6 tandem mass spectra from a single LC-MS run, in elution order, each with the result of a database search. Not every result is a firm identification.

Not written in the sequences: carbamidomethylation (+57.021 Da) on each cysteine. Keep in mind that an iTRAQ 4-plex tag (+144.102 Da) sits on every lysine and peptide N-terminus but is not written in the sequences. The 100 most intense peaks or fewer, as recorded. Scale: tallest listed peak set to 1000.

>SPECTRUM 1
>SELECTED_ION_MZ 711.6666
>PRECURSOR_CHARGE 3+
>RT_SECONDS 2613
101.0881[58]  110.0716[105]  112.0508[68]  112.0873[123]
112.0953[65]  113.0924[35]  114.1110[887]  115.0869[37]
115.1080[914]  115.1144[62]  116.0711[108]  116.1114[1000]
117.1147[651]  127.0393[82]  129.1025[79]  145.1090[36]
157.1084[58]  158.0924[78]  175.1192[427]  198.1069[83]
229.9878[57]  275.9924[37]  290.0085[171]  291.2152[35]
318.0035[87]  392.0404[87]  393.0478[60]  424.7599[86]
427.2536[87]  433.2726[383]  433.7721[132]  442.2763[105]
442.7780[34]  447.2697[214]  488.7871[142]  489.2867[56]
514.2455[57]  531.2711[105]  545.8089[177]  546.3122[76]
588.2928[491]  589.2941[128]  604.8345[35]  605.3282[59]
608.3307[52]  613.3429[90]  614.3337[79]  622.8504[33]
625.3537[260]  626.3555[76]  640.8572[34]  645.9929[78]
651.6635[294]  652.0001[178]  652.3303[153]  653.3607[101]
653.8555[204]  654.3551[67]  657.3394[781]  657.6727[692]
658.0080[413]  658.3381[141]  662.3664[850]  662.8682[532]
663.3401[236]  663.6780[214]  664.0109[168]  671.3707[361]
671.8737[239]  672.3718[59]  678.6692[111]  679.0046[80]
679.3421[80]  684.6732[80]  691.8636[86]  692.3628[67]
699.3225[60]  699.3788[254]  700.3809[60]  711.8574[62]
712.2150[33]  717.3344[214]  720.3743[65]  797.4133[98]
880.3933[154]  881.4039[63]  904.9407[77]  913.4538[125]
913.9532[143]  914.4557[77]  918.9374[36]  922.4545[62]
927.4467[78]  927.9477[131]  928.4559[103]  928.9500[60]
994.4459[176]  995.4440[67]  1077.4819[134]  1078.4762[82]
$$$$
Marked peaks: 110.07 -> imm. H, 112.09 -> imm. R-NH3, 114.11 -> tag reporter, 115.11 -> tag reporter, 115.11 -> tag reporter, 116.11 -> tag reporter, 117.11 -> tag reporter, 145.11 -> intact tag, 157.11 -> y1-H2O, 158.09 -> y1-NH3, 175.12 -> y1, 427.25 -> b3-H3PO4, 447.27 -> b6-H3PO4^2+, 514.25 -> y5-NH3, 531.27 -> y5, 588.29 -> y6, 589.29 -> y6 isotope, 678.67 -> precursor-H3PO4^3+, 679.00 -> precursor-H3PO4^3+ isotope, 679.34 -> precursor-H3PO4^3+ 2nd isotope, 699.32 -> y7-H2O, 717.33 -> y7, 880.39 -> y8, 881.40 -> y8 isotope, 994.45 -> y9, 995.44 -> y9 isotope, 1077.48 -> y10-CH4SO, 1078.48 -> y10-CH4SO isotope
Possible peptides: {"RGS[Phospho]KGHM[Oxidation]NYEGPGMAR via the M+1 peak": "almost certain, 99%"}
Matched intensity: 39% | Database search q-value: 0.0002 | Source protein: Serine/threonine-protein kinase WNK1 (Wnk1, P83741) | Residues: 2263-2278 | Protein's organism: Mus musculus

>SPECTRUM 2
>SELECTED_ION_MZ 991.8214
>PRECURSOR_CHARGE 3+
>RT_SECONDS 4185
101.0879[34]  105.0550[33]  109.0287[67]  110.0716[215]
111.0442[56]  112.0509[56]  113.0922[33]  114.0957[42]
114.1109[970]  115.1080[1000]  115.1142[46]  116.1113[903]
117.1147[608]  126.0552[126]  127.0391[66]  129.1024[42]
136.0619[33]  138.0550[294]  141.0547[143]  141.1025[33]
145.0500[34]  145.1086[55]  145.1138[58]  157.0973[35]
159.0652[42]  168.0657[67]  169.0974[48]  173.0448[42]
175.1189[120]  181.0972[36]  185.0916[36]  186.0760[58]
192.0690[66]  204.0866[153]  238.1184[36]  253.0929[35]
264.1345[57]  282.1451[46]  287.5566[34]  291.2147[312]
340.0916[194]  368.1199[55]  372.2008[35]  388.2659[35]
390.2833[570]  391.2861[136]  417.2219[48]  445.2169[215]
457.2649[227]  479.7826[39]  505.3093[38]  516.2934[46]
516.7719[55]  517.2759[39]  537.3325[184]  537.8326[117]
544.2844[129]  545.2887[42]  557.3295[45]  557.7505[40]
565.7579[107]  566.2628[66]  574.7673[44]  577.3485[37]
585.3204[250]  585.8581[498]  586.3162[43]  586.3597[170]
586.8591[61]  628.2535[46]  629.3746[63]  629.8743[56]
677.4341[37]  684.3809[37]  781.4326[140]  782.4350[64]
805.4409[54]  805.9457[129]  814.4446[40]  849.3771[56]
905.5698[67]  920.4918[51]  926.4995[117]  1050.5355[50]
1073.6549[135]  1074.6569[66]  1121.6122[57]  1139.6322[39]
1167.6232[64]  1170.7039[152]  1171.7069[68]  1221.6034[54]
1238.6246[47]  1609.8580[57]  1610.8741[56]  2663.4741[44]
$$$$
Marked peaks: 114.11 -> tag reporter, 115.11 -> tag reporter, 115.11 -> tag reporter, 116.11 -> tag reporter, 117.11 -> tag reporter, 141.10 -> int(PA-CO), 145.11 -> intact tag, 157.10 -> int(SP-CO), 169.10 -> int(PA), 185.09 -> int(SP), 264.13 -> int(SPP-H2O), 282.15 -> int(SPP), 291.21 -> y1, 390.28 -> y2, 391.29 -> y2 isotope, 457.26 -> b3-H3PO4, 505.31 -> y3, 516.29 -> int(KQD), 537.33 -> y7^2+, 537.83 -> y7^2+ isotope, 574.77 -> b9-H3PO4^2+, 577.35 -> y8-NH3^2+, 585.32 -> b4-H3PO4, 585.86 -> y8^2+, 586.36 -> y8^2+ isotope, 586.86 -> y8^2+ 2nd isotope, 629.37 -> y9^2+, 629.87 -> y9^2+ isotope, 684.38 -> int(PAKQD), 781.43 -> int(PPAKQD), 782.44 -> int(PPAKQD) isotope, 805.44 -> y13-H2O^2+, 805.95 -> y13-H2O^2+ isotope, 814.44 -> y13^2+, 849.38 -> b6-H3PO4, 905.57 -> y5, 1073.65 -> y7, 1074.66 -> y7 isotope, 1170.70 -> y8, 1171.71 -> y8 isotope
Possible peptides: {"RSS[Phospho]QPS[Phospho]PTTVPASDSPPAKQDVK via the M+1 peak": "less likely, 35%", "RS[Phospho]SQPS[Phospho]PTTVPASDSPPAKQDVK via the M+1 peak": "less likely, 10%", "RSSQPS[Phospho]PTTVPAS[Phospho]DSPPAKQDVK via the M+1 peak": "less likely, 10%", "RSS[Phospho]QPSPTTVPAS[Phospho]DSPPAKQDVK via the M+1 peak": "less likely, 10%", "none of these": "less likely, 35%"}
Positional isomers that this scan does not fully resolve.

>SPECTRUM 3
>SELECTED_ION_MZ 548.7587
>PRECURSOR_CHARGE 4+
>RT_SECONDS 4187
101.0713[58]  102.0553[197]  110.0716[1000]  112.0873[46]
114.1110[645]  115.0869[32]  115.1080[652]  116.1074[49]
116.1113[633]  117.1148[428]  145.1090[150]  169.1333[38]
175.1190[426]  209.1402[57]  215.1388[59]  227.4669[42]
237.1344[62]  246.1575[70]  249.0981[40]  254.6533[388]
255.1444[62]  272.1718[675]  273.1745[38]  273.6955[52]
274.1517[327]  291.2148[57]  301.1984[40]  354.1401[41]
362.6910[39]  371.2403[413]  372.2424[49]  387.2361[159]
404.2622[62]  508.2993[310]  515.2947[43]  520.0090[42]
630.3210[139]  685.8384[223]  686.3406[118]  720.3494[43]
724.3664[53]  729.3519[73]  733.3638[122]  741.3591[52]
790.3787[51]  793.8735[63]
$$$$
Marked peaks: 101.07 -> imm. Q, 102.06 -> imm. E, 110.07 -> imm. H, 112.09 -> imm. R-NH3, 114.11 -> tag reporter, 115.11 -> tag reporter, 116.11 -> tag reporter, 116.11 -> tag reporter, 117.11 -> tag reporter, 145.11 -> intact tag, 175.12 -> y1, 209.14 -> int(HV-CO), 237.13 -> int(HV), 246.16 -> a1, 254.65 -> y4^2+, 255.14 -> y2-NH3, 272.17 -> y2, 273.17 -> y2 isotope, 274.15 -> b1, 354.14 -> int(SEH), 362.69 -> y6^2+, 371.24 -> y3, 372.24 -> y3 isotope, 387.24 -> b2, 508.30 -> y4, 515.29 -> b3, 630.32 -> b4, 685.84 -> b11-H3PO4^2+, 686.34 -> b11-H3PO4^2+ isotope, 729.35 -> b12-H3PO4^2+, 790.38 -> y14-H3PO4^2+, 793.87 -> b13-H3PO4^2+
Possible peptides: {"EIQN[Deamidated]GT[Phospho]LRESDSEHVPR": "highly likely, 90%"}
Matched intensity: 91% | Source protein: Kinectin (Ktn1, Q61595) | Residues: 66-82 | Protein's organism: Mus musculus

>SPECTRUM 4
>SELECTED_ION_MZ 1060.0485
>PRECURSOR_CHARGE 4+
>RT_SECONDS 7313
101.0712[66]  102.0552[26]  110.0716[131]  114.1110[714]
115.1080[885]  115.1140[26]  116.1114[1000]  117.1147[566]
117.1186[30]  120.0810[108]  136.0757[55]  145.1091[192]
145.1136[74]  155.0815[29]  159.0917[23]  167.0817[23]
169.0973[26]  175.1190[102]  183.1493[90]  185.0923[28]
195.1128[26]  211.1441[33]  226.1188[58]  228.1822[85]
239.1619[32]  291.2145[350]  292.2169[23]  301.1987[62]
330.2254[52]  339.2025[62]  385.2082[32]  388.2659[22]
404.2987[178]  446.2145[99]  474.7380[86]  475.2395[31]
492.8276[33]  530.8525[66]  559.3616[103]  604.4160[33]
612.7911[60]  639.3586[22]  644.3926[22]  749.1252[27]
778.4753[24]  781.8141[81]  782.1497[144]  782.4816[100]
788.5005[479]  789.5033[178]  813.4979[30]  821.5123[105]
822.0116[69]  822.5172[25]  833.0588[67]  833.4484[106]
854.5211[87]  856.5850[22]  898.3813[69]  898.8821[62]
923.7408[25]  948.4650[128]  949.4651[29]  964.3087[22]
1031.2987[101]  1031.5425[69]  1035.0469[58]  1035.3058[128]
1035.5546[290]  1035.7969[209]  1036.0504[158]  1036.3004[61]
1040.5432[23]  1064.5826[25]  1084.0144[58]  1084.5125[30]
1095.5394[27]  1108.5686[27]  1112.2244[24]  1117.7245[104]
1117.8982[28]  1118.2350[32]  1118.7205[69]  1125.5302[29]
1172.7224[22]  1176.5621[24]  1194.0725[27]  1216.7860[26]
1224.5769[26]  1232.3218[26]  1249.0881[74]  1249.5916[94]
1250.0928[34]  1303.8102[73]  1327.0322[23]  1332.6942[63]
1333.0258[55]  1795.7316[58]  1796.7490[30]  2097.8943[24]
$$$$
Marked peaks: 101.07 -> imm. Q, 102.06 -> imm. E, 114.11 -> tag reporter, 115.11 -> tag reporter, 115.11 -> tag reporter, 116.11 -> tag reporter, 117.11 -> tag reporter, 117.12 -> tag reporter, 120.08 -> imm. F, 145.11 -> intact tag, 159.09 -> imm. W, 167.08 -> int(PS-H2O), 183.15 -> int(PI-CO), 185.09 -> int(PS), 211.14 -> int(PI), 226.12 -> int(QP), 291.21 -> y1, 292.22 -> y1 isotope, 330.23 -> int(GK), 339.20 -> int(QPI), 385.21 -> int(PSSI), 404.30 -> y2, 446.21 -> b2, 474.74 -> b5^2+, 475.24 -> b5^2+ isotope, 530.85 -> y7^2+, 559.36 -> y8^2+, 604.42 -> y4, 612.79 -> b7^2+, 781.81 -> y18^3+, 782.15 -> y18^3+ isotope, 782.48 -> y18^3+ 2nd isotope, 788.50 -> y6, 789.50 -> y6 isotope, 821.51 -> y13^2+, 822.01 -> y13^2+ isotope, 822.52 -> y13^2+ 2nd isotope, 833.45 -> b4, 898.38 -> b12-H3PO4^2+, 898.88 -> b12-H3PO4^2+ isotope, 948.47 -> b5, 949.47 -> b5 isotope, 1035.31 -> precursor-H3PO4^4+, 1035.55 -> precursor-H3PO4^4+ isotope, 1035.80 -> precursor-H3PO4^4+ 2nd isotope, 1036.05 -> precursor-H3PO4^4+ 3rd isotope, 1084.01 -> b14-H3PO4^2+, 1084.51 -> b14-H3PO4^2+ isotope, 1095.54 -> b6, 1117.72 -> y8, 1118.72 -> y8 isotope, 1216.79 -> y9, 1224.58 -> b7, 1249.09 -> b17-H3PO4^2+, 1249.59 -> b17-H3PO4^2+ isotope, 1250.09 -> b17-H3PO4^2+ 2nd isotope, 1303.81 -> y10
Possible peptides: {"WDKDDFES[Phospho]EEEDVKTTQPIQSVGKPSSIIK via the M+1 peak": "highly likely, 95%"}
Matched intensity: 81% | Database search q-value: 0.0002 | Source protein: E3 ubiquitin-protein ligase RBBP6 (Rbbp6, P97868) | Residues: 1322-1351 | Protein's organism: Mus musculus

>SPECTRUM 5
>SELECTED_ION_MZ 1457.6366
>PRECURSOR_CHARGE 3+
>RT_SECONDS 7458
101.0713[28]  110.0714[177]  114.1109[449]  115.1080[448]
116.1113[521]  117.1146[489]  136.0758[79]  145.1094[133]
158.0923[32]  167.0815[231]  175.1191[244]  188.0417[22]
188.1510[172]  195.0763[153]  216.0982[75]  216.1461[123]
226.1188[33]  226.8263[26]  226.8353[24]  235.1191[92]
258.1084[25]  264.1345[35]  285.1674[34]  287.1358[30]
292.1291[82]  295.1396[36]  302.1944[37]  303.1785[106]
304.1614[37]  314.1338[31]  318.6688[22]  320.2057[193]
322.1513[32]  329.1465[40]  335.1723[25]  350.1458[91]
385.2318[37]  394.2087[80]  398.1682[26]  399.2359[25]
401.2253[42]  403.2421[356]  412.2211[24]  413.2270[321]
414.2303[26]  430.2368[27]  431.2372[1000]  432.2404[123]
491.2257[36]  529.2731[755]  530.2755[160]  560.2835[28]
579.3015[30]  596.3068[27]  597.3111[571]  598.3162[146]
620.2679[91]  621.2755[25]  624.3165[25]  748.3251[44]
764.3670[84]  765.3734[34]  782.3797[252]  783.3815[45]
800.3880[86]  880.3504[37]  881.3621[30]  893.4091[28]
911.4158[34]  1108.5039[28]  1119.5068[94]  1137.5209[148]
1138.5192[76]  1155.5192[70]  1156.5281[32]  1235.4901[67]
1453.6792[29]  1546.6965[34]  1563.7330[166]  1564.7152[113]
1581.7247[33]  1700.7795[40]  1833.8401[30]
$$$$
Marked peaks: 101.07 -> imm. Q, 110.07 -> imm. H, 114.11 -> tag reporter, 115.11 -> tag reporter, 116.11 -> tag reporter, 117.11 -> tag reporter, 136.08 -> imm. Y, 145.11 -> intact tag, 158.09 -> y1-NH3, 175.12 -> y1, 188.15 -> a1, 216.10 -> int(SQ), 216.15 -> b1, 226.12 -> int(QP), 235.12 -> int(HP), 258.11 -> int(QE), 285.17 -> b2-H2O, 287.14 -> y2-NH3, 292.13 -> int(AGY), 303.18 -> b2, 304.16 -> y2, 314.13 -> int(TPD), 322.15 -> int(HPS), 329.15 -> int(AQE), 350.15 -> int(PDH), 394.21 -> int(PPAQ), 403.24 -> a3, 413.23 -> b3-H2O, 414.23 -> b3-H2O isotope, 431.24 -> b3, 432.24 -> b3 isotope, 529.27 -> y4, 530.28 -> y4 isotope, 597.31 -> b5-H3PO4, 598.32 -> b5-H3PO4 isotope, 782.38 -> y7-H3PO4, 783.38 -> y7-H3PO4 isotope, 880.35 -> y7, 911.42 -> y8-H3PO4, 1137.52 -> y10-H3PO4, 1138.52 -> y10-H3PO4 isotope, 1235.49 -> y10, 1563.73 -> y14-H3PO4, 1700.78 -> y15-H3PO4
Possible peptides: {"ASQPS[Phospho]PPAQEAGYSTLAQSYTPDHPSELPEEPSS[Phospho]PQER via the M+1 peak": "more likely than not, 80%", "ASQPS[Phospho]PPAQEAGYSTLAQSYTPDHPSELPEEPS[Phospho]SPQER via the M+1 peak": "less likely, 10%"}
Positional isomers that this scan does not fully resolve.
Source protein: Microtubule-associated protein 2 (Map2, P20357) | Residues: 622-659 | Protein's organism: Mus musculus

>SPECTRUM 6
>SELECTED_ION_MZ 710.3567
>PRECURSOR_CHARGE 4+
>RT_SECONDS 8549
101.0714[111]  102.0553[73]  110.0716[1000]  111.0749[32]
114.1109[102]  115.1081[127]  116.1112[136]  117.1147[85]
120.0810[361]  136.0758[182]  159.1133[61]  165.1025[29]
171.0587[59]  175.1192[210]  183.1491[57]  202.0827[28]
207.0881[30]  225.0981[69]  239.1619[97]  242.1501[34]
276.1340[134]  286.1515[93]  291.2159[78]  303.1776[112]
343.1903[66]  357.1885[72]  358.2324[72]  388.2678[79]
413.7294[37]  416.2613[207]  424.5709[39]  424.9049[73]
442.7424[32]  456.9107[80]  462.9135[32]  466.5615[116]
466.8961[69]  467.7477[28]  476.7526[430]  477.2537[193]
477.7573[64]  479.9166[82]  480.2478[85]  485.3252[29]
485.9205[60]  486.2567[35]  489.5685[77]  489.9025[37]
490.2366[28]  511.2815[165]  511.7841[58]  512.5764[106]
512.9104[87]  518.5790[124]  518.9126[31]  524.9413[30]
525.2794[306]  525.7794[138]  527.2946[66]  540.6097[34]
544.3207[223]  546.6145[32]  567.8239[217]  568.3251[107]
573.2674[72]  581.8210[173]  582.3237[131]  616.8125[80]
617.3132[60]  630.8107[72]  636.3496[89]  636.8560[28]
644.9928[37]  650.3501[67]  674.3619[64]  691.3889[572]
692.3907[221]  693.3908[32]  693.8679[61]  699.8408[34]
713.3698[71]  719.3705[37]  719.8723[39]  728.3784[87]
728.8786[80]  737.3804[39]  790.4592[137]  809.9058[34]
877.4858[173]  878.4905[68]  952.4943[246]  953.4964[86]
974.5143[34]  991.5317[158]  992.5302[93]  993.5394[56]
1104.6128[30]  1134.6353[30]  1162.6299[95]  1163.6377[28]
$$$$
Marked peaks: 101.07 -> imm. Q, 102.06 -> imm. E, 110.07 -> imm. H, 111.07 -> imm. H isotope, 114.11 -> tag reporter, 115.11 -> tag reporter, 116.11 -> tag reporter, 117.11 -> tag reporter, 120.08 -> imm. F, 136.08 -> imm. Y, 175.12 -> y1, 202.08 -> int(NS), 207.09 -> int(HS-H2O), 225.10 -> int(HS), 242.15 -> int(QL), 276.13 -> int(FQ), 286.15 -> y2-NH3, 303.18 -> y2, 357.19 -> b5^2+, 358.23 -> b2, 413.73 -> b6^2+, 416.26 -> y3, 466.56 -> b11^3+, 466.90 -> b11^3+ isotope, 476.75 -> b8-H3PO4^2+, 477.25 -> b8-H3PO4^2+ isotope, 477.76 -> b8-H3PO4^2+ 2nd isotope, 525.28 -> b9-H3PO4^2+, 525.78 -> b9-H3PO4^2+ isotope, 527.29 -> y4-NH3, 544.32 -> y4, 581.82 -> b10-H3PO4^2+, 582.32 -> b10-H3PO4^2+ isotope, 630.81 -> b10^2+, 650.35 -> b11-H3PO4^2+, 674.36 -> y5-NH3, 691.39 -> y5, 692.39 -> y5 isotope, 693.39 -> y5 2nd isotope, 693.87 -> b12-H3PO4^2+, 713.37 -> b5, 737.38 -> b13-H3PO4^2+, 790.46 -> y6, 877.49 -> y7, 878.49 -> y7 isotope, 952.49 -> b8-H3PO4, 953.50 -> b8-H3PO4 isotope, 974.51 -> y8-NH3, 991.53 -> y8, 992.53 -> y8 isotope, 993.54 -> y8 2nd isotope, 1104.61 -> y9, 1162.63 -> b10-H3PO4, 1163.64 -> b10-H3PO4 isotope
Possible peptides: {"GRPEQ[Deamidated]LGS[Phospho]PLHSSYLNSVFQLQR": "highly likely, 90%"}
Matched intensity: 72% | Source protein: Zinc finger CCHC domain-containing protein 24 (Zcchc24, B2RVL6) | Residues: 58-80 | Protein's organism: Mus musculus

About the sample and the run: The analysed material came from Mus musculus. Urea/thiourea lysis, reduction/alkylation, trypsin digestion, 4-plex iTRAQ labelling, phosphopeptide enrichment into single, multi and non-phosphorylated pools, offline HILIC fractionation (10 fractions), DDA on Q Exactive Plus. Experimental condition: material: primary astrocytes; extract: singly phosphorylated peptides; fraction: 2. Proteolysis: trypsin.